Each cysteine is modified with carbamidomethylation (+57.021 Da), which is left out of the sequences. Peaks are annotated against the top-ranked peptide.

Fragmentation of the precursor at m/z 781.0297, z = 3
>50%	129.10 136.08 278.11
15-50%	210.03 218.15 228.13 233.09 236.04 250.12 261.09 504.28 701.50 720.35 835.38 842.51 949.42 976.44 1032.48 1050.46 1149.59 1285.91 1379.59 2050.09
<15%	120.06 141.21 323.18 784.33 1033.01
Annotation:
218.15: y2 +AK
504.28: y5 +GTQ
720.35: y7 +SE
835.38: y8 +D
949.42: y9 +N
1050.46: y10 +T
1379.59: y13 +EEA
1032.48: y19++
278.11: b2 +YN
129.10: y1-H2O
261.09: b2-NH3
250.12: a2
228.13: internal-NL
136.08: imm Y
Best hit: YNLNELSKEEATNDSEGTQAK, probability 90%
Theoretical neutral mass: 2340.0717 Da; Share of listed intensity explained: 65%; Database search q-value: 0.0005; Order taken from the database: Y1-N2, L3-K8, E9-A11, S15-E16, G17-Q19, A20-K21

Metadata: Cleaved with trypsin. Which instrument and fragmentation? Q Exactive and HCD.